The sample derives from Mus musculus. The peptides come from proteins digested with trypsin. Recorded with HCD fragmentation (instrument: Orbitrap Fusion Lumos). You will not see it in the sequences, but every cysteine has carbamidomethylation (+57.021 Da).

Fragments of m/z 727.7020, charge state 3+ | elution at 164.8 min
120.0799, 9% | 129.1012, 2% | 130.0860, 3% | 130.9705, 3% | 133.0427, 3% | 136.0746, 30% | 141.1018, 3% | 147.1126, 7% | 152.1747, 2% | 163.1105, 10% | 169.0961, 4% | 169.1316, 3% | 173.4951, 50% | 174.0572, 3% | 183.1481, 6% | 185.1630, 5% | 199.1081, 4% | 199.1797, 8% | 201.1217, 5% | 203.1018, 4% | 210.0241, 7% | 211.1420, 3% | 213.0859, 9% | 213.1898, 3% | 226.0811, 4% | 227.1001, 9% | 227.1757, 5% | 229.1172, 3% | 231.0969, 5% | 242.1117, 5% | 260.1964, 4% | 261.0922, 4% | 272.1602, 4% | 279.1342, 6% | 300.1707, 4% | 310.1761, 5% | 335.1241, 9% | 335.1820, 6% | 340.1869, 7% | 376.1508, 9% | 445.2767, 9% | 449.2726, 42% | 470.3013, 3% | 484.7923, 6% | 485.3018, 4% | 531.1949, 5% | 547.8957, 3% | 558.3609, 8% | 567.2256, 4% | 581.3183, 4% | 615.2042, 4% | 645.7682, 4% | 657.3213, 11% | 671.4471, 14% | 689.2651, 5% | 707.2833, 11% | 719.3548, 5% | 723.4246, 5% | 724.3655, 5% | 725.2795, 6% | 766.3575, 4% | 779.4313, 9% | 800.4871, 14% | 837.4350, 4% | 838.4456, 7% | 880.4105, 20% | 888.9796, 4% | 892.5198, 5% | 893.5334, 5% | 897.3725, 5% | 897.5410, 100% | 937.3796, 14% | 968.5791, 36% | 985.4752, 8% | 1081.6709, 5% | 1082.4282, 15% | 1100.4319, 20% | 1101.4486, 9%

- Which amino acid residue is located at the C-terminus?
  Lysine (K)

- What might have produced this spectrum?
  1. ASTFCGTPDYIAPEILQGLK - high

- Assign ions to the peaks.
  y8: 897.5410
y8^2+: 449.2726
y9: 968.5791
Y immonium: 136.0746
b10: 1100.4319
b10-H2O: 1082.4282
y7: 800.4871
b9: 937.3796
y6: 671.4471
int(PDYIAP): 657.3213
b7-H2O: 707.2833
y14^2+: 779.4313
int(PD): 213.0859
F immonium: 120.0799
int(PDY): 376.1508
y4: 445.2767
y5: 558.3609
int(IL-CO): 199.1797
y1: 147.1126
int(PEI): 340.1869
y9^2+: 484.7923
b3-H2O: 242.1117
int(IL): 227.1757
y10: 1081.6709
b5: 567.2256
int(AP): 169.0961
y2: 260.1964
int(TP): 199.1081
C(cam) immonium: 133.0427
y1-NH3: 130.0860
int(AP-CO): 141.1018
y1-H2O: 129.1012

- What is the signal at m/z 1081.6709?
  For m/z 1081.6709, the assignment is y10: the last 10 residues (IAPEILQGLK), charge 1+.

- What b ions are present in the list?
  b5, b9 and b10.